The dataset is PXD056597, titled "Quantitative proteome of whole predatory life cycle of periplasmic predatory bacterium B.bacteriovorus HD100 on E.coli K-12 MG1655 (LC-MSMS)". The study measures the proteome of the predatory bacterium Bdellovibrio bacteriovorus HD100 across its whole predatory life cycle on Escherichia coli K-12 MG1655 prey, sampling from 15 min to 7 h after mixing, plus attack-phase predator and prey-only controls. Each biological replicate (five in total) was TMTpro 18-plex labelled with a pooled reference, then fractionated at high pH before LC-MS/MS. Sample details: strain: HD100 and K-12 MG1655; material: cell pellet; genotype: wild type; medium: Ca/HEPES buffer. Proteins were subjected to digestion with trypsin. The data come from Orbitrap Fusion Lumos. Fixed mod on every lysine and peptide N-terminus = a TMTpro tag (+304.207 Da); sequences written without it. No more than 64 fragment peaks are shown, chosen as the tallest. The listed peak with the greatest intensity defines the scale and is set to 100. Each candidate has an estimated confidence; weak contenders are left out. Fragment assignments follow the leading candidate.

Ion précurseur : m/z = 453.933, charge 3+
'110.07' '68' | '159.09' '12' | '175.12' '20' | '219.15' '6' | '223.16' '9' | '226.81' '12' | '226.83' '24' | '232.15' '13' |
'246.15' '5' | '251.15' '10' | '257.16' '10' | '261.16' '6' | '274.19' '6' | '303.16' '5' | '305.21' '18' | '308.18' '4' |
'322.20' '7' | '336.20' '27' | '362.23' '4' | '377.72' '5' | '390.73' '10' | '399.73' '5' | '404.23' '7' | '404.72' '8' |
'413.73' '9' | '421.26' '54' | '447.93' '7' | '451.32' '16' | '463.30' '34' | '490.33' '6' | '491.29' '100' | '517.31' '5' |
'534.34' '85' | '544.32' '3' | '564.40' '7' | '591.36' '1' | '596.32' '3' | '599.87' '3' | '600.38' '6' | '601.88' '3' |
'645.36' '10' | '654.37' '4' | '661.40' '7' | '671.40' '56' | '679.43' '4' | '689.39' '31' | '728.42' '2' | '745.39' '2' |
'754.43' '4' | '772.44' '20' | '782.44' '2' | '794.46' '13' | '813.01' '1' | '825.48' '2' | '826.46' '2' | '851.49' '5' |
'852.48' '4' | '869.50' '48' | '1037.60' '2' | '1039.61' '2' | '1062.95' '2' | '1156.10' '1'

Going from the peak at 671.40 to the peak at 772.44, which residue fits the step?
The gap is 101.04, which matches threonine (T), residue mass 101.05.

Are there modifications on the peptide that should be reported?
No, none to report.

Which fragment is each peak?
491.29 -> b1, 534.34 -> y4, 110.07 -> H immonium, 671.40 -> y5, 421.26 -> y3, 869.50 -> y7, 463.30 -> a1, 689.39 -> b3, 336.20 -> y5 2+, 175.12 -> y1, 772.44 -> y6, 305.21 -> intact tag, 159.09 -> W immonium, 251.15 -> internal-HL, 257.16 -> y2-NH3, 223.16 -> internal-HL-CO, 413.73 -> b4 2+, 404.72 -> b4-H2O 2+, 447.93 -> parent-H2O 3+, 404.23 -> y3-NH3, 661.40 -> a3, 261.16 -> internal-LF, 274.19 -> y2, 851.49 -> y7-H2O, 517.31 -> y4-NH3, 377.72 -> y6-H2O 2+, 754.43 -> y6-H2O, 654.37 -> y5-NH3, 596.32 -> internal-PTHLF

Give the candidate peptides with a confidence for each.
WPTHLFVR (firm)

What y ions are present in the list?
y1, y2, y3, y4, y5, y6 and y7.

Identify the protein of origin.
Putative glutamine transport system permease protein GlnP (glnP, Q6MPM4), residues 57 to 64.

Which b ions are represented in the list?
b1, b3 and b4.

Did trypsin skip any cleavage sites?
No.